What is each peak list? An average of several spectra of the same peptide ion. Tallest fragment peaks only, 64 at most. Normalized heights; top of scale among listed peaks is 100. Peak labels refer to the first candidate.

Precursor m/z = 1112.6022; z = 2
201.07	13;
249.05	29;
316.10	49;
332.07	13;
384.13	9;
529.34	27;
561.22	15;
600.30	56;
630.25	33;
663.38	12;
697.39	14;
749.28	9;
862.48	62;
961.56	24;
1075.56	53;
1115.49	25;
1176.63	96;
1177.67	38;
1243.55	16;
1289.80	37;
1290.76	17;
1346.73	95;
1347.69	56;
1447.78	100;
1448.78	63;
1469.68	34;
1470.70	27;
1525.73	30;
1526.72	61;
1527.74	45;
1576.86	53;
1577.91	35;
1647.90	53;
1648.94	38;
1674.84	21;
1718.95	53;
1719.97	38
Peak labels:
529.34 y4
600.30 y5
862.48 y7
961.56 y8
1075.56 y9
1176.63 y10
1289.80 y11
1346.73 y12
1447.78 y13
1576.86 y14
1647.90 y15
1718.95 y16
249.05 b2
1525.73 b15
384.13 y3-NH3
630.25 b7-H2O
749.28 a8
1177.67 y10+i
1290.76 y11+i
1347.69 y12+i
1448.78 y13+i
1577.91 y14+i
1648.94 y15+i
1719.97 y16+i
Possible sequences:
#1 TFSGIAAETGLTNVYVAQLLR - almost certain
PTMs: none
Molecular formula: C100H162N26O31
Bonds covered: 14 of 20
From protein: Cyanate hydratase (CYN, B6TTW1)
Position in protein: 24-44
Organism: Zea mays
Stretches of unproven order: T1-F2, S3-I5, Q18-R21

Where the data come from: Sample: Zea mays. Peptides were fragmented with HCD. MS2 resolution: low (0.5 m/z tolerance).